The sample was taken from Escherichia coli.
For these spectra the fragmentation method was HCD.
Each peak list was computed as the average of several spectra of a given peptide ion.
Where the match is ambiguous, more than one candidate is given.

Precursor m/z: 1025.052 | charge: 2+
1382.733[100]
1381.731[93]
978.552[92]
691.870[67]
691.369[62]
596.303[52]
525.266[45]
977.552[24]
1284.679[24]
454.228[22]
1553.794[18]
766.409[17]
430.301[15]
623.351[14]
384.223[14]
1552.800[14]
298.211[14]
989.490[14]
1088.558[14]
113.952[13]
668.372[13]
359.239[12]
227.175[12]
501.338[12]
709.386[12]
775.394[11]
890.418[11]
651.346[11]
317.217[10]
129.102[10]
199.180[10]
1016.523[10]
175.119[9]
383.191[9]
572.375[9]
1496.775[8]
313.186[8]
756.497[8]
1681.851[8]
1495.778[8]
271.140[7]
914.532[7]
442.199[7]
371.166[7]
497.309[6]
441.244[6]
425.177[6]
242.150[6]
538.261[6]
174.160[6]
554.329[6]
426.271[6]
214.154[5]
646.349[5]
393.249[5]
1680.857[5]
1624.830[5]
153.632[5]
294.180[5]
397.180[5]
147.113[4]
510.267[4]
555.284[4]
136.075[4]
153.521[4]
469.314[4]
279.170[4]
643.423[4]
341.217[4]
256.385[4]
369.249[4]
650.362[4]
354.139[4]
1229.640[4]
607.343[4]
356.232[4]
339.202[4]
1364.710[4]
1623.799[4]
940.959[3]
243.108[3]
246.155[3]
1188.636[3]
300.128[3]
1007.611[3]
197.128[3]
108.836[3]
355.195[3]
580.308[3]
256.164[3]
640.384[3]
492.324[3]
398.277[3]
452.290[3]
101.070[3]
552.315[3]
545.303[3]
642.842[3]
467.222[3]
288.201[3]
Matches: {"LIAAGAGNPPVVVDETADLAR": "99%"}
Mods: none
Formula: C89H149N25O30
Calculated mass: 2048.0902 Da
Intensity explained: 53%
Cleavages seen: 17 of 20
Protein: Acetaldehyde dehydrogenase (acetylating) EutE (eutE, P77445)
Residues: 232-252
Species: Escherichia coli
Stretches of unproven order: P10-V11, A17-D18
Assigned peaks:
y13 iso1: 1382.733
y13: 1381.731
y13²⁺ iso1: 691.870
y13²⁺: 691.369
y12: 1284.679
y15 iso1: 1553.794
y15: 1552.800
b3: 298.211
y9: 989.490
y10: 1088.558
b8: 668.372
y3: 359.239
b2: 227.175
y7: 775.394
y8: 890.418
b8-NH3: 651.346
a2: 199.180
y1: 175.119
y14 iso1: 1496.775
int(IAAG): 313.186
y17 iso1: 1681.851
y14: 1495.778
int(AAGA): 271.140
b6: 497.309
b7: 554.329
b5: 426.271
y6: 646.349
int(PPVV): 393.249
y17: 1680.857
int(PPV): 294.180
a6: 469.314
b4: 369.249
b8-H2O: 650.362
int(PPVVVD): 607.343
y13-NH3: 1364.710
int(AGN): 243.108
y2: 246.155
int(GAGN): 300.128
int(IAA): 256.164
a8: 640.384
int(PPVVV): 492.324
a5: 398.277
y5: 545.303
y12²⁺: 642.842